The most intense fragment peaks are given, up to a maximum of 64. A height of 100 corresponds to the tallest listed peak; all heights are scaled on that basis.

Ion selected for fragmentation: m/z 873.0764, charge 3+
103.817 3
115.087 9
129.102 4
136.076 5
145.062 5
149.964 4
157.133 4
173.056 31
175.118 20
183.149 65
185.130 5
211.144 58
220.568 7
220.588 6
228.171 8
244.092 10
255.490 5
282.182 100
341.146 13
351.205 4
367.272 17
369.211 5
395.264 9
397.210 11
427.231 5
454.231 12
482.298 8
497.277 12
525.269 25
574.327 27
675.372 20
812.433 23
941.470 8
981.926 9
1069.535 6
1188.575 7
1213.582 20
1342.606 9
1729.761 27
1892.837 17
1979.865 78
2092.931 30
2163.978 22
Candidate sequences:
#1 DGAPLAISYGNSEEGSQEHTGTQLR	confident, 99%
PTMs: none; Molecular formula: C108H169N33O43; Mass error: +0.8 ppm; Bond coverage: 15 of 24; Measured neutral mass: 2616.207 Da; Order taken from the database: D1-G2, G10-E14, G15-S16, G21-L24
Marked peaks: 175.118 y1+, 574.327 y5+, 675.372 y6+, 812.433 y7+, 941.470 y8+, 1069.535 y9+, 1213.582 y11+, 1729.761 y16+, 1892.837 y17+, 1979.865 y18+, 2092.931 y19+, 2163.978 y20+, 173.056 b2+, 244.092 b3+, 341.146 b4+, 454.231 b5+, 525.269 b6+, 981.926 y18-NH3++, 145.062 a2+, 157.133 int. LA-CO, 183.149 int. PL-CO, 185.130 int. LA, 211.144 int. PL, 282.182 int. APL, 395.264 int. PLAI, 482.298 int. PLAIS, 136.076 Y immonium

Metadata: Digestion of the proteins employed trypsin. Data were collected on Orbitrap Fusion. Fragment m/z values are singly charged equivalents where a charge could be assigned, and as recorded otherwise.